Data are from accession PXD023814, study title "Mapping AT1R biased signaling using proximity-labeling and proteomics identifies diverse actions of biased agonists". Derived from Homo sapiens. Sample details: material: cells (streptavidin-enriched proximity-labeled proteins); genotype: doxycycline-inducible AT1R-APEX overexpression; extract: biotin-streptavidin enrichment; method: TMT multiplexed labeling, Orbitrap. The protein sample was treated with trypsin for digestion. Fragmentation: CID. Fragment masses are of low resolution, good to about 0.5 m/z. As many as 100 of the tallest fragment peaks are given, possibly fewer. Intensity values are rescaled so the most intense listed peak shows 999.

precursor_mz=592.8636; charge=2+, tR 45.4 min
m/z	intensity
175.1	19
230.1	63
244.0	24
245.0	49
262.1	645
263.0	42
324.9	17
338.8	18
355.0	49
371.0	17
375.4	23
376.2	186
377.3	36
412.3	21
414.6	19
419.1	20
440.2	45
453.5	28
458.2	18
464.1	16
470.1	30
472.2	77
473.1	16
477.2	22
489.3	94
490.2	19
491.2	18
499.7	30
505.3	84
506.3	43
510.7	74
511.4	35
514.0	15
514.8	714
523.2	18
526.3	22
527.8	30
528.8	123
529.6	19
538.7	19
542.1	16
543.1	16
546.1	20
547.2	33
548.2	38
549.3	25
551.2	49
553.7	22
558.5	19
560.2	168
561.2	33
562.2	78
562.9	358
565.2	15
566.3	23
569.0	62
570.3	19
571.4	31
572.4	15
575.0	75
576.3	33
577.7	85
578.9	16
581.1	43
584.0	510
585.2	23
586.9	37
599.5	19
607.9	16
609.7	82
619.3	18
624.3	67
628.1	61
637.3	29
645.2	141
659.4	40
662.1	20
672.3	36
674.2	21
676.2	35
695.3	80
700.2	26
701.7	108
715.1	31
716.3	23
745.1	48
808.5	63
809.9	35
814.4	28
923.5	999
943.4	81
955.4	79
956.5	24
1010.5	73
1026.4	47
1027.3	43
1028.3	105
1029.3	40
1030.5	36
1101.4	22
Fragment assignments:
y2 +SR	262.1
y6	674.2
b2 +(+229.16)-PI	440.2
b3 +A	511.4
b4 +L	624.3
b5 +A	695.3
b6 +L	808.5
b7 +D	923.5
b8 +S	1010.5
y2-H2O	244.0
y4-H2O	472.2
a2	412.3
prec-H2O++	584.0
Best hit: (+229.16)-PIALALDSR
Certainty: very strong, 99%
Mods: a TMT 6/10/11-plex tag on the N-terminus | Calculated mass: 1183.7128 Da | Backbone bonds with an ion: 7 of 8 | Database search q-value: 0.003 | Protein: Low-density lipoprotein receptor-related protein 6 (LRP6, O75581) | Taxon: Homo sapiens